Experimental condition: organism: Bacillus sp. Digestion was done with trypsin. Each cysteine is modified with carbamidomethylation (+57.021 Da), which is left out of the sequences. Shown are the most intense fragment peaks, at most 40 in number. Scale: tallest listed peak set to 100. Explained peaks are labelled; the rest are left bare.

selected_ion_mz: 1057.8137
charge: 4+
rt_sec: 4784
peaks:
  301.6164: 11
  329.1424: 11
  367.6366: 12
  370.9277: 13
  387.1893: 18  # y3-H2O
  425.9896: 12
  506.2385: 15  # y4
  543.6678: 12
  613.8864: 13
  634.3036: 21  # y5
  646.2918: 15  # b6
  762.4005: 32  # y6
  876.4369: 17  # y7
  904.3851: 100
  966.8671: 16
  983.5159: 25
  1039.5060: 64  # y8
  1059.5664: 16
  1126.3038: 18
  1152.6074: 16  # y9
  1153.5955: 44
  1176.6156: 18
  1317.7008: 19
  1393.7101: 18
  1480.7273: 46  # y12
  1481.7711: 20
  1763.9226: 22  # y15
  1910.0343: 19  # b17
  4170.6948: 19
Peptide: LMQSGEIINLILRDEAIHGVYVGLLAQEIYNKQTEEK
Confidence in the match: fairly confident, 90%
Not ruled out: none
PTMs: none; Elemental formula: C188H307N49O59S; Calculated monoisotopic mass: 4227.2249 Da; Precursor mass error: +0.2 ppm; Explained intensity: 42%; Order taken from the database: L1-E6, I7-I17, H18-V22, G23-L25, A26-E28, T34-K37